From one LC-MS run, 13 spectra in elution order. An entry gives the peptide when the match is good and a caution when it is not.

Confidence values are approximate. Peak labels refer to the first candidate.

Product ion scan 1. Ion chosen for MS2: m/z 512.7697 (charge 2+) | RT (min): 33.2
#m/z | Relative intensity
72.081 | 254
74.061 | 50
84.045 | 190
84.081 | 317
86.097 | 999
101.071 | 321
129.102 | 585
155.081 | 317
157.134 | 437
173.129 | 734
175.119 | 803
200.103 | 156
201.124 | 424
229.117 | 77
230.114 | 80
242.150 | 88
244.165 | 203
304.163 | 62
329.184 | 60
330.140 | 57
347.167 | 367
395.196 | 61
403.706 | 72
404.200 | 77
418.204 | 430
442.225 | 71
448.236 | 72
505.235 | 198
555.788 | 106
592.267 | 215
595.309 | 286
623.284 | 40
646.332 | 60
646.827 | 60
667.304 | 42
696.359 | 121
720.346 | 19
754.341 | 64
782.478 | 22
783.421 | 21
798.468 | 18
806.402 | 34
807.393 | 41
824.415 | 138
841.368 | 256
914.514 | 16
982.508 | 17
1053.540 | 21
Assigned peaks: 175.119 = y(1) +R, 595.309 = y(4) +PWH, 696.359 = y(5) +T, 824.415 = y(6) +Q, 201.124 = b(2) +SI, 329.184 = b(3) +Q, 806.402 = y(6)-H2O, 807.393 = y(6)-NH3, 403.706 = y(6)-H2O++, 404.200 = y(6)-NH3++, 173.129 = a(2), 230.114 = internal QT, 242.150 = internal IQ, 74.061 = immonium T, 84.045 = immonium Q-NH3, 86.097 = immonium L/I, 101.071 = immonium Q
Best hit: SIQTPWHR - good, 90%
Chemical formula: C46H69N15O12 | Precursor mass error: -0.2 ppm | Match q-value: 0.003 | Source protein: Fibrosin-like 1 (Fbrsl1, A0A571BFB2)

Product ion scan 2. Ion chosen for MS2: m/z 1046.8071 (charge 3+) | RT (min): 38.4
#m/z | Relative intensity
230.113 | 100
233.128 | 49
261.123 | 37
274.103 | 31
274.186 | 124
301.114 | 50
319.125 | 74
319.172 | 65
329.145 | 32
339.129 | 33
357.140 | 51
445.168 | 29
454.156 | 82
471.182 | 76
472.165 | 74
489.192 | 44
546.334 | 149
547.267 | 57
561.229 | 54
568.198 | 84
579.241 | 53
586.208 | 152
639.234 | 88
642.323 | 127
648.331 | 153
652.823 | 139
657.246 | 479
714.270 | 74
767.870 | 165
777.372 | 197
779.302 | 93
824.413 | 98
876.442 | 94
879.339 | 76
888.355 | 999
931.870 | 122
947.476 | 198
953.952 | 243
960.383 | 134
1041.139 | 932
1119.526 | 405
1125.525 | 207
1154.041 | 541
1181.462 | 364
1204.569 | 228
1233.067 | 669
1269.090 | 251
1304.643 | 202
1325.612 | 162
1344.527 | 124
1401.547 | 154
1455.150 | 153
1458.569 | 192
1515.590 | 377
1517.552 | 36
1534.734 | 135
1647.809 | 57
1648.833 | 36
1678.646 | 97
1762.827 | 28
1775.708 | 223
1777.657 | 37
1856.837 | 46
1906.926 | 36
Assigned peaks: 274.186 = y(2) +VR, 648.331 = y(6), 777.372 = y(7) +E, 876.442 = y(8) +V, 947.476 = y(9) +A, 1119.526 = y(11) +GD, 1304.643 = y(13) +GK, 652.823 = y(13)++, 1534.734 = y(15) +TE, 767.870 = y(15)++, 1647.809 = y(16) +I, 824.413 = y(16)++, 953.952 = y(19)++ +GSD, 1125.525 = y(24)++, 1154.041 = y(25)++ +G, 1204.569 = y(26)++ +T, 1233.067 = y(27)++ +G, 1325.612 = y(29)++ +NA, 1455.150 = y(32)++ +GSD, 230.113 = b(2) +QT, 489.192 = b(5) +GSD, 357.140 = b(4)-NH3, 471.182 = b(5)-H2O, 472.165 = b(5)-NH3, 586.208 = b(6)-NH3, 657.246 = b(7)-NH3, 714.270 = b(8)-NH3, 1041.139 = precursor-NH3+++, 274.103 = internal GSE, 301.114 = internal DNA
Best hit: QTGSDNAGTGSGAGAGSDITEGKGDAVETGSEVR - firm, 99%
Chemical formula: C122H200N40O57 | Precursor mass error: +0.4 ppm | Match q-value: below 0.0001 | Source protein: A-kinase anchoring protein 17A (Akap17a, A0AAA9WW07)

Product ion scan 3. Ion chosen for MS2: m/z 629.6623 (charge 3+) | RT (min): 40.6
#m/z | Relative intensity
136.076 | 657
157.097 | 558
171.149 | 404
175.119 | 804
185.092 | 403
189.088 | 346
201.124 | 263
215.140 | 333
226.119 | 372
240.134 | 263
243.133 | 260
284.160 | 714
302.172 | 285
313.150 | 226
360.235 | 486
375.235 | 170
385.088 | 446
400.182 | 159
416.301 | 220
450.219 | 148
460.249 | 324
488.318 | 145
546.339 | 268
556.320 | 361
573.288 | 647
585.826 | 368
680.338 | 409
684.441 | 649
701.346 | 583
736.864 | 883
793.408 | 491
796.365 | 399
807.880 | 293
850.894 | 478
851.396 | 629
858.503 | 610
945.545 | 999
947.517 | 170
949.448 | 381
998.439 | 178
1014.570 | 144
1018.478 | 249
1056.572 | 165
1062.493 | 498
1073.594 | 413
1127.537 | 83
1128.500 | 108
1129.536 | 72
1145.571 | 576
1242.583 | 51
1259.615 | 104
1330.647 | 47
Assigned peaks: 949.448 = y(8), 1145.571 = y(10) +PV, 573.288 = y(10)++, 1259.615 = y(11) +N, 1330.647 = y(12) +A, 701.346 = y(13)++ +A, 736.864 = y(14)++ +A, 793.408 = y(15)++ +L, 189.088 = b(2) +TS, 302.172 = b(3) +I, 1242.583 = y(11)-NH3, 284.160 = b(3)-H2O, 136.076 = immonium Y
Best hit: TSILAAANPVSGHYDRSK - good, 90%
Chemical formula: C81H131N25O27 | Precursor mass error: +0.2 ppm | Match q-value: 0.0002 | Source protein: DNA replication licensing factor MCM6 (Mcm6, P97311)
Probably co-isolated: SPQSSSPVLLSR, charge 2, m/z 629.34; its peaks: 175.119 = y(1), 185.092 = b(2), 313.150 = b(3), 375.235 = y(3), 400.182 = b(4), 488.318 = y(4), 684.441 = y(6), 858.503 = y(8), 1073.594 = y(10)

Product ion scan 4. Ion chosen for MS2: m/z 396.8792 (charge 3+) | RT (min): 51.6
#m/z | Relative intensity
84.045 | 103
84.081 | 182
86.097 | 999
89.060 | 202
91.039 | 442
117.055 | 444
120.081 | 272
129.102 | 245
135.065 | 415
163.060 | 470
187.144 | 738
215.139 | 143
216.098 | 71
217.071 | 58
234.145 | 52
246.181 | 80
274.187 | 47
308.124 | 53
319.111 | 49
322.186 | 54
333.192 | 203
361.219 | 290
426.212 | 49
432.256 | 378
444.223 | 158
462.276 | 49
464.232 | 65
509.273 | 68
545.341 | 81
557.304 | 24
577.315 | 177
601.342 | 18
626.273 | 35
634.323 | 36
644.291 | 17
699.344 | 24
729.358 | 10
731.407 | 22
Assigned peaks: 274.187 = y(2) +VR, 361.219 = y(3) +S, 432.256 = y(4) +A, 545.341 = y(5) +L, 731.407 = y(7) +GE, 216.098 = b(2) +NT, 644.291 = b(6), 626.273 = b(6)-H2O, 84.045 = immonium E-H2O, 86.097 = immonium L/I
Best hit: NTLEGELASVR - firm, 99%
Chemical formula: C49H85N15O19 | Precursor mass error: +1.0 ppm | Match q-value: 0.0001

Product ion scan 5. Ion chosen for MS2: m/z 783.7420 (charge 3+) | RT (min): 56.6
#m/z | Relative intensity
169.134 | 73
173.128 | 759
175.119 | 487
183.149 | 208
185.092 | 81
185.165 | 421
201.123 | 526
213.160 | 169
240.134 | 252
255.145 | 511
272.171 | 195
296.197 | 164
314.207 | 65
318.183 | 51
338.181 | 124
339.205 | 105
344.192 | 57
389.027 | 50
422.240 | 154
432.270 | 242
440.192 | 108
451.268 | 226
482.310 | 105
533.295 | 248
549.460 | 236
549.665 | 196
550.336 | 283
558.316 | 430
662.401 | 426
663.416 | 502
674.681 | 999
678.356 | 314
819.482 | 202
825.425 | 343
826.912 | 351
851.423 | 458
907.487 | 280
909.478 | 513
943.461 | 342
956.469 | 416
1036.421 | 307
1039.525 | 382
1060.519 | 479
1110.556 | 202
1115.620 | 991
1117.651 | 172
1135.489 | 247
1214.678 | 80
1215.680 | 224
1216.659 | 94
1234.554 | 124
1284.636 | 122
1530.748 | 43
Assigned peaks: 175.119 = y(1) +R, 272.171 = y(2) +P, 678.356 = y(6), 825.425 = y(7) +F, 956.469 = y(8) +M, 1284.636 = y(11) +QTV, 826.912 = y(14)++ +PDR, 674.681 = y(17)+++ +NVR, 213.160 = b(2) +IV, 909.478 = b(8), 533.295 = b(9)++ +R, 1039.525 = b(18)++, 255.145 = y(2)-NH3, 1060.519 = y(18)-NH3++, 185.165 = a(2)
Best hit: IVDNVRPDRQTVMFSATFPR - good, 90%
Chemical formula: C103H165N31O30S | Precursor mass error: -0.8 ppm | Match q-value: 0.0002 | Source protein: Probable ATP-dependent RNA helicase DDX46 (Ddx46, Q569Z5)

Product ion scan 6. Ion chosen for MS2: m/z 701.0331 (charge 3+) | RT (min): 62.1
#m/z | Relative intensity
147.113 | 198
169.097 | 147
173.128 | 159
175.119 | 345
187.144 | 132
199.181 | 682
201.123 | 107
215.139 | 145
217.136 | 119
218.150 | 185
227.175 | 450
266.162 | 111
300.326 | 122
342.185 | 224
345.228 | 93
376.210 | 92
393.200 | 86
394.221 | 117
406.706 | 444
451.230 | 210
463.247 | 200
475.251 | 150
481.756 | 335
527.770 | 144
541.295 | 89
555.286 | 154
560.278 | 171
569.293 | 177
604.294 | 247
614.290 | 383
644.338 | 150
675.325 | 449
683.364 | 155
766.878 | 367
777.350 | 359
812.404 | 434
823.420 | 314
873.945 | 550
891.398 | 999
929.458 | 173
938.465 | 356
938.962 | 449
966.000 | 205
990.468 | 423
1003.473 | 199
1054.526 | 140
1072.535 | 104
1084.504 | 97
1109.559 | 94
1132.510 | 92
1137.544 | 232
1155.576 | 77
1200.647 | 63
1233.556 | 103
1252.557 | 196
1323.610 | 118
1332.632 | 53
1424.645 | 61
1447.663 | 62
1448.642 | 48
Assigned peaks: 147.113 = y(1) +K, 218.150 = y(2) +A, 475.251 = y(4) +EQ, 604.294 = y(5) +E, 675.325 = y(6) +A, 1003.473 = y(9) +AEQ, 1132.510 = y(10) +E, 1233.556 = y(11) +T, 1332.632 = y(12) +V, 1447.663 = y(13) +D, 227.175 = b(2) +II, 201.123 = y(2)-NH3, 929.458 = y(16)-NH3++, 541.295 = b(9)-NH3++, 199.181 = a(2)
Best hit: IILWKDVTEAEQAEEQAK - firm, 99%
Chemical formula: C93H149N23O32 | Precursor mass error: +1.7 ppm | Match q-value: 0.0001 | Source protein: Transducin beta-like protein 3 (Tbl3, Q8C4J7)
Probably co-isolated: HKQPALTADFVNYYFER, charge 3, m/z 700.35; its peaks: 175.119 = y(1), 266.162 = b(2), 394.221 = b(3), 451.230 = y(3), 614.290 = y(4), 891.398 = y(6), 990.468 = y(7), 1137.544 = y(8), 1252.557 = y(9), 1323.610 = y(10), 1424.645 = y(11)

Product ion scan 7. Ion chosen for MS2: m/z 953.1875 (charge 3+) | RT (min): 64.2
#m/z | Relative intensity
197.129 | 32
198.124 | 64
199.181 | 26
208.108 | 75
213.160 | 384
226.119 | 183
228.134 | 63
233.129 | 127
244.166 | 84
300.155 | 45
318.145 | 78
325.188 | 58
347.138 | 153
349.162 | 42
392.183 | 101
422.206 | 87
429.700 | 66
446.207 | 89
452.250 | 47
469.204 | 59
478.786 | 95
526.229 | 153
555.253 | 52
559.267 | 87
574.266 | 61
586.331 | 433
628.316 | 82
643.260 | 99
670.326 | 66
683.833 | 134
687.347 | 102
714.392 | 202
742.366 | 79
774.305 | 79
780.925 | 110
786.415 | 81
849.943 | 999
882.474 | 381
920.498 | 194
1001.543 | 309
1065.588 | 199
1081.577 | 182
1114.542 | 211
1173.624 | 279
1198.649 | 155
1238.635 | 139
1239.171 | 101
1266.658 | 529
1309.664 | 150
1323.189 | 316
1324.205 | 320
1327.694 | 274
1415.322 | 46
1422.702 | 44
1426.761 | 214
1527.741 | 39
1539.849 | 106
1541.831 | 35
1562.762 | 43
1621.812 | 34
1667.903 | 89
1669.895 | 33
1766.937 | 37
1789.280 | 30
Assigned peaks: 478.786 = y(9)++, 780.925 = y(15)++, 1001.543 = y(19)++, 1065.588 = y(20)++ +K, 1173.624 = y(22)++ +SE, 1266.658 = y(24)++ +GE, 1323.189 = y(25)++ +I, 882.474 = y(25)+++, 213.160 = b(2) +VL, 300.155 = internal IGE
Best hit: VLIGESEKAEQLGFAEVTPVTGASLRR - good, 90%
Chemical formula: C125H209N35O41 | Precursor mass error: +2.2 ppm | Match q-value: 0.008 | Source protein: Double-stranded RNA-specific adenosine deaminase (Adar, Q99MU3)

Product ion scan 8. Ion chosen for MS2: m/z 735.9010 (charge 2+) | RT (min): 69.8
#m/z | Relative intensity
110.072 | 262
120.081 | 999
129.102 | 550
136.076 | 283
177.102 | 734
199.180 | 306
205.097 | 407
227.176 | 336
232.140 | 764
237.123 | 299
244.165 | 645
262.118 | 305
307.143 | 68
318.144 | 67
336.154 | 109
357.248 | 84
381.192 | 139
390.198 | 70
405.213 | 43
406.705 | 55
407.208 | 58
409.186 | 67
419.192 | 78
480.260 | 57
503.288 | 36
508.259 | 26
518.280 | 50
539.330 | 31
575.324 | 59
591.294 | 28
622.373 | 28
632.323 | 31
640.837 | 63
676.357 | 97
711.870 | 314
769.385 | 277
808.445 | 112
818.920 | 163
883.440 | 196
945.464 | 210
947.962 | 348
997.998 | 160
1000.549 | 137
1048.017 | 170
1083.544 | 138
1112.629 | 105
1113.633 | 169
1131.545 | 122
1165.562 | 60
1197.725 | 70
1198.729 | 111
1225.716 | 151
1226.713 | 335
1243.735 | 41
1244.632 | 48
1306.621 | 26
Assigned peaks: 390.198 = y(3) +DQK, 503.288 = y(4) +L, 632.323 = y(5) +E, 945.464 = y(8) +AQN, 1131.545 = y(9) +W, 1244.632 = y(10) +L, 227.176 = b(2) +LL, 129.102 = y(1)-H2O, 199.180 = a(2)
Best hit: LLLWAQNELDQK - good, 90%
Chemical formula: C67H107N17O20 | Precursor mass error: -0.3 ppm | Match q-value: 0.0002 | Source protein: Glucose-induced degradation protein 8 homolog (Gid8, Q9D7M1)
Probably co-isolated: GFGFVTYATVEEVDAAMNARPHKVDGR, charge 4, m/z 735.11; its peaks: 205.097 = b(2), 232.140 = y(2), 262.118 = b(3), 409.186 = b(4), 508.259 = b(5), 808.445 = y(7)

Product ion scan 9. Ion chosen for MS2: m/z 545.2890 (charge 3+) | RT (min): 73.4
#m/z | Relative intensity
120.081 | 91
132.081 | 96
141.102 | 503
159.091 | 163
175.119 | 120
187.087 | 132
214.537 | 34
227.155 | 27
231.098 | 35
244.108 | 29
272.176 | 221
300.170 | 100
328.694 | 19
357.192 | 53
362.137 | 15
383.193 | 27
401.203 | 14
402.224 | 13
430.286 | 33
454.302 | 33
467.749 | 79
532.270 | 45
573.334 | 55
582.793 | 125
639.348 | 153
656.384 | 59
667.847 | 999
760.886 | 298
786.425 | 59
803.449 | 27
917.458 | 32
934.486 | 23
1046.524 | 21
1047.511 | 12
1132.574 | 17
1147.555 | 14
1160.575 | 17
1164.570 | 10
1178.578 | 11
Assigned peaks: 175.119 = y(1) +R, 430.286 = y(3) +RV, 656.384 = y(5) +PE, 328.694 = y(5)++, 803.449 = y(6) +F, 402.224 = y(6)++, 934.486 = y(7) +M, 467.749 = y(7)++, 532.270 = y(8)++ +E, 1164.570 = y(9) +T, 582.793 = y(9)++, 667.847 = y(11)++ +GL, 760.886 = y(12)++ +W, 300.170 = b(2) +LW, 357.192 = b(3) +G, 786.425 = y(6)-NH3, 917.458 = y(7)-NH3, 1147.555 = y(9)-NH3, 272.176 = a(2), 231.098 = internal TE, 244.108 = internal WG, 362.137 = internal TEM, 401.203 = internal GLTE, 120.081 = immonium F, 159.091 = immonium W
Best hit: LWGLTEMFPERVR - firm, 99%
Chemical formula: C75H116N20O19S | Precursor mass error: +0.3 ppm | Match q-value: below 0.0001 | Source protein: Mitochondrial import receptor subunit TOM22 homolog (Tomm22, Q9CPQ3)

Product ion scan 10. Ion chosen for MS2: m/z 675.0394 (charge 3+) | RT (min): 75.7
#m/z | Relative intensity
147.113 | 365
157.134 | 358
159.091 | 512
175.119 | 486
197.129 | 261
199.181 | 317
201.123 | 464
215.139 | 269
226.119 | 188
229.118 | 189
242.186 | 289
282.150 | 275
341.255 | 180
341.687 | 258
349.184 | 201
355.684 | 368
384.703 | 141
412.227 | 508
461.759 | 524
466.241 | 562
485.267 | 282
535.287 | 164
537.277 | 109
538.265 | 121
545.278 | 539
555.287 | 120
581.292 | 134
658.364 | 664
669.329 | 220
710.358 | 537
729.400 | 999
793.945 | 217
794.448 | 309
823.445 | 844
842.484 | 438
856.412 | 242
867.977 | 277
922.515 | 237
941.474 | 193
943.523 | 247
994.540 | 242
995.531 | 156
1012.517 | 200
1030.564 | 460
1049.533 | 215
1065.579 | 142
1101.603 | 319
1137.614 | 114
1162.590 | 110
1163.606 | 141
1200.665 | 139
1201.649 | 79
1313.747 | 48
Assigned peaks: 175.119 = y(1) +R, 545.278 = y(4) +QQN, 658.364 = y(5) +L, 729.400 = y(6) +A, 842.484 = y(7) +L, 943.523 = y(8) +T, 1030.564 = y(9) +S, 1101.603 = y(10) +A, 1200.665 = y(11) +V, 1313.747 = y(12) +L, 466.241 = b(4), 282.150 = b(5)++ +P, 710.358 = b(6) +F, 355.684 = b(6)++, 823.445 = b(7) +L, 412.227 = b(7)++, 922.515 = b(8) +V, 461.759 = b(8)++, 867.977 = b(16)++, 197.129 = internal LT-H2O, 215.139 = internal LT
Best hit: HLTNPFLVASTLALQQNR - firm, 99%
Chemical formula: C90H147N27O26 | Precursor mass error: -2.3 ppm | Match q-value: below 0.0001 | Source protein: Zinc finger protein 346 (Zfp346, E9Q7N8)

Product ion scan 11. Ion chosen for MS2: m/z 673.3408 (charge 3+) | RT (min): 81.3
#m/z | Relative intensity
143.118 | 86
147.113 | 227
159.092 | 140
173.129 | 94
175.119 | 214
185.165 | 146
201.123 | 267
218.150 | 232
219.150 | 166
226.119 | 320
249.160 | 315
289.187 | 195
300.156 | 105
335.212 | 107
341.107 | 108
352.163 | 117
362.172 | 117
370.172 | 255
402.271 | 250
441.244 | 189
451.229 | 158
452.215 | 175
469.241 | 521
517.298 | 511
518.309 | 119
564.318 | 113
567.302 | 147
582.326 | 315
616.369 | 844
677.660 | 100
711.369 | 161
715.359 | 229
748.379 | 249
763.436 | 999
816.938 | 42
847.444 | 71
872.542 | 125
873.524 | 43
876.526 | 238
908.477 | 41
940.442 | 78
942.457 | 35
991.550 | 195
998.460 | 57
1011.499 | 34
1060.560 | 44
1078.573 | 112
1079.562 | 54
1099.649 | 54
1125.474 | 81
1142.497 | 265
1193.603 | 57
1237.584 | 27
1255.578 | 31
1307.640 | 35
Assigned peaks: 147.113 = y(1) +K, 218.150 = y(2) +A, 289.187 = y(3) +A, 402.271 = y(4) +L, 517.298 = y(5) +D, 616.369 = y(6) +V, 763.436 = y(7) +F, 876.526 = y(8) +L, 991.550 = y(9) +D, 1078.573 = y(10) +S, 1193.603 = y(11) +D, 1307.640 = y(12) +N, 370.172 = b(4), 469.241 = b(5) +V, 582.326 = b(6) +I, 711.369 = b(7) +E, 940.442 = b(9) +ND, 1142.497 = b(11) +SD, 1255.578 = b(12) +L, 201.123 = y(2)-NH3, 1060.560 = y(10)-H2O, 352.163 = b(4)-H2O, 451.229 = b(5)-H2O, 452.215 = b(5)-NH3, 564.318 = b(6)-H2O, 1125.474 = b(11)-NH3, 1237.584 = b(12)-H2O, 441.244 = a(5), 226.119 = internal PQ, 300.156 = internal DLA, 362.172 = internal FVD
Best hit: SGPQVIENDSDLFVDLAAK - firm, 99%
Chemical formula: C88H140N22O32 | Precursor mass error: +0.1 ppm | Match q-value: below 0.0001 | Source protein: U11/U12 small nuclear ribonucleoprotein 48 kDa protein (Snrnp48, Q9D361)

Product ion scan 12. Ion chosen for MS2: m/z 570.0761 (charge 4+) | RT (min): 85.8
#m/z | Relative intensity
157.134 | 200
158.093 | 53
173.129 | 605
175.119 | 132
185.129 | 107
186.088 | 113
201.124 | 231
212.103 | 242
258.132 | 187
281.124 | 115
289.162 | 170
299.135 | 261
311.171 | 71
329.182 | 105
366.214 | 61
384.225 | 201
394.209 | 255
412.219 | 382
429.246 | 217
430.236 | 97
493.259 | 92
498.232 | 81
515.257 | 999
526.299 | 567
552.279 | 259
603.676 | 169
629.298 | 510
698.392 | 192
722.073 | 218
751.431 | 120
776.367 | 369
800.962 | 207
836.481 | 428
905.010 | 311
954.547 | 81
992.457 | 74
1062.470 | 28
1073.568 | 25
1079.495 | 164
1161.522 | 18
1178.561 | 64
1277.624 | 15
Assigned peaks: 175.119 = y(1) +R, 751.431 = y(12)++, 800.962 = y(13)++ +V, 836.481 = y(14)++ +A, 905.010 = y(15)++ +H, 603.676 = y(15)+++, 954.547 = y(16)++ +V, 698.392 = y(18)+++ +GQ, 722.073 = y(19)+++ +A, 185.129 = b(2) +LA, 158.093 = y(1)-NH3, 1073.568 = y(8)-NH3, 157.134 = a(2)
Best hit: LAGQVHAVQALVQLFLERER - good, 90%
Chemical formula: C102H169N31O28 | Precursor mass error: -0.0 ppm | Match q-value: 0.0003 | Source protein: Wings apart-like protein homolog (Wapl, Q65Z40)
Probably co-isolated: SIQTVVSCLFNPENR, charge 3, m/z 569.62; its peaks: 201.124 = b(2), 289.162 = y(2), 329.182 = b(3), 515.257 = y(4), 629.298 = y(5), 776.367 = y(6), 992.457 = y(8), 1079.495 = y(9), 1178.561 = y(10), 1277.624 = y(11)

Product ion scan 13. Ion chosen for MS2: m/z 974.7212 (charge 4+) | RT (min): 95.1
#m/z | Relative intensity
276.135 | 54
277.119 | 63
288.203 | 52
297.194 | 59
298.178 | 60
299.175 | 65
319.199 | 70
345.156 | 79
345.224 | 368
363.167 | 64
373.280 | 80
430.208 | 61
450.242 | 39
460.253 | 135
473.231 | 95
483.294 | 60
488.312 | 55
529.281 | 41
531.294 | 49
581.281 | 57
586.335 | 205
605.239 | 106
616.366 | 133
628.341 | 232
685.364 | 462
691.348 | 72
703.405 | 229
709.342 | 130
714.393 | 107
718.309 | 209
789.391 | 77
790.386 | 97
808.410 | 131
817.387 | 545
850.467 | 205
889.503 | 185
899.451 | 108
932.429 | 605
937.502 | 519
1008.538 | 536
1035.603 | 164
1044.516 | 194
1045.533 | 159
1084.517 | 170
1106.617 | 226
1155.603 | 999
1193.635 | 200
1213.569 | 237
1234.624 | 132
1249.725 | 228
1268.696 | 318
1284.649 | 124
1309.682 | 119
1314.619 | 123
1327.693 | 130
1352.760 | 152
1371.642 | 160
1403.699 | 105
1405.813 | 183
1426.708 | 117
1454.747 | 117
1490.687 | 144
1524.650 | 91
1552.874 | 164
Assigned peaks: 288.203 = y(2) +IR, 345.224 = y(3) +G, 460.253 = y(4) +D, 531.294 = y(5) +A, 628.341 = y(6) +P, 685.364 = y(7) +G, 363.167 = b(3) +FSQ, 345.156 = b(3)-H2O
Best hit: FSQFCWLFASFSGADLLKM(+15.99)SRDDLVQVCGPADGIR - tentative, 60%

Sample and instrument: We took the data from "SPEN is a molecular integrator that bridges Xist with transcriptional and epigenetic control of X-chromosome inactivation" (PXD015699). The specimen is from Mus musculus. Sample details: material: nuclear extract; extract: GFP-trap immunoprecipitate. Enzyme used for proteolysis: trypsin. Instrument used: Q Exactive HF-X. Fragmentation used: HCD.